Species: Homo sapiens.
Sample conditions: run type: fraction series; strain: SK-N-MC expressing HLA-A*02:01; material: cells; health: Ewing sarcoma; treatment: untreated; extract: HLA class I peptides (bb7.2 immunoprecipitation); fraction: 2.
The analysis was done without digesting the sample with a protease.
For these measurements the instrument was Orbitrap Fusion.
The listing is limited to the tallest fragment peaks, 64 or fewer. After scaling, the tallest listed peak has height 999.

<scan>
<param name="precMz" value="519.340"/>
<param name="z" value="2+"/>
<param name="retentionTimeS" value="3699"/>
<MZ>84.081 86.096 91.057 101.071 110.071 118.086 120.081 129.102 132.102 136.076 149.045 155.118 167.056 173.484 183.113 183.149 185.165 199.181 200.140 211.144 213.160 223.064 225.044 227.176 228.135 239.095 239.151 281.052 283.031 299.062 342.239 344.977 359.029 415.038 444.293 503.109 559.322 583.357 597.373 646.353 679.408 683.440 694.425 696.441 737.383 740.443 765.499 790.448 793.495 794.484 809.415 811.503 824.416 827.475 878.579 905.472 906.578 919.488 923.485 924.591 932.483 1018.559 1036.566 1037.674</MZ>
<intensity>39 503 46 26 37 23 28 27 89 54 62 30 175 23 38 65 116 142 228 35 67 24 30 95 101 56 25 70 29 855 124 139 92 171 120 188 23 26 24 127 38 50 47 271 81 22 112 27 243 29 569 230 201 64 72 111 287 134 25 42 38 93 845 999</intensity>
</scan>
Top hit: ILQKNVPIL (fairly high) / LLQNKVPLL (very low)
Different peptides fit this precursor.
Formula: C49H88N12O12
Theoretical neutral mass: 1036.6645 Da
Intensity explained: 39%
Backbone bonds with an ion: 7 of 8
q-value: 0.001
Protein: Catenin alpha-1 (CTNNA1, P35221)
Location: 213-221
Precursor neutral mass: 1036.665 Da
Order not shown by the fragments: K4-N5
Assignments for the first candidate: 84.081 immonium K-NH3, 86.096 immonium L/I, 101.071 immonium Q, 132.102 y1, 199.181 a2, 227.176 b2, 342.239 y3, 597.373 b5, 679.408 b6-NH3, 683.440 y6, 696.441 b6, 765.499 a7, 793.495 b7, 794.484 y7-NH3, 811.503 y7, 878.579 a8, 906.578 b8, 924.591 y8, 1037.674 precursor
Probably co-isolated: NIYSDVRGL [z=2] - 228.135 b2, 444.293 y4, 559.322 y5, 646.353 y6, 809.415 y7